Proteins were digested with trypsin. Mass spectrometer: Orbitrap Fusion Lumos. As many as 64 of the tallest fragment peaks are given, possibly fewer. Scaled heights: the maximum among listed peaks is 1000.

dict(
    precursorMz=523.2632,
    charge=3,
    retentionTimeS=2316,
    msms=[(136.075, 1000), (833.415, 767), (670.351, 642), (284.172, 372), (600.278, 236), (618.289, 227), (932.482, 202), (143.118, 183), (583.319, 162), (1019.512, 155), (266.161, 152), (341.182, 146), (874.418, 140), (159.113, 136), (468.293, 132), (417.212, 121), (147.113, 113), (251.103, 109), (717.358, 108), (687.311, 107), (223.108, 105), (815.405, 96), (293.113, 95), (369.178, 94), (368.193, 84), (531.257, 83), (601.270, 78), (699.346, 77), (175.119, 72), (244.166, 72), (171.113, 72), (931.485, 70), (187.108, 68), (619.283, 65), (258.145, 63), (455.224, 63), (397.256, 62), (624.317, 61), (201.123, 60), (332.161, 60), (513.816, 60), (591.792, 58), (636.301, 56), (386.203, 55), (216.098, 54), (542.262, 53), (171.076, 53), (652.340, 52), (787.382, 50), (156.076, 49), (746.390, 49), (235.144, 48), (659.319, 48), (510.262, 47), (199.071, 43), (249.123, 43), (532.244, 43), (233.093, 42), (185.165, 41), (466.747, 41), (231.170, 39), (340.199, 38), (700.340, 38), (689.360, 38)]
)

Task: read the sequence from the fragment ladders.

The precursor ion at m/z 523.2632 carries charge 3+, so its neutral mass is 1566.768 Da.

y series from the C-terminal end, starting value H2O + H+ (19.018):
y1 147.113: +128.095 = K
y2 284.172: +137.059 = H
y3 397.256: +113.084 = L/I
y4 468.293: +71.037 = A
y5 583.319: +115.026 = D
y6 670.351: +87.032 = S
y7 833.415: +163.064 = Y
y8 932.482: +99.067 = V
y9 1019.512: +87.030 = S
Step from the last y ion to MH+: 548.26 = a gap of unknown composition

Start at 1.007 (a proton) and follow the b series from the N-terminus:
b2 216.098: +215.091 = possibly N + T, or Q + S (order not shown)
b4 386.203: +170.105 = possibly A + V, or G + L/I (order not shown)
b6 636.301: +250.098 = possibly S + Y (order not shown)

From b 386.203, y 1019.512 and the neutral mass: 163.07 = Y

So far the sequence reads <gap 215.091><gap 170.105>YSVYSDALHK, with masses in place of the unread parts. Any L could be I.

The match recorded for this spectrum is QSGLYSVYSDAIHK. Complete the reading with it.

215.091: QS, 215.091 by calculation
170.105: GL, 170.106 by calculation
Peptide mass: 1566.768 Da (calculated).

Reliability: 0.99
Explained peaks: 136.075: imm Y; 833.415: y7; 670.351: y6; 284.172: y2; 618.289: b6-H2O; 932.482: y8; 143.118: int(GL-CO); 583.319: y5; 1019.512: y9; 266.161: y2-H2O; 159.113: int(SV-CO); 468.293: y4; 417.212: y7++; 147.113: y1; 251.103: int(YS); 717.358: b7-H2O; 223.108: int(YS-CO); 815.405: y7-H2O; 369.178: b4-NH3; 368.193: b4-H2O; 531.257: b5-H2O; 171.113: int(GL); 187.108: int(SV); 258.145: int(SGL); 397.256: y3; 591.792: y10++; 636.301: b6; 386.203: b4; 216.098: b2; 652.340: y6-H2O; 510.262: y9++; 199.071: b2-NH3; 532.244: b5-NH3; 233.093: int(YS-H2O); 466.747: y8++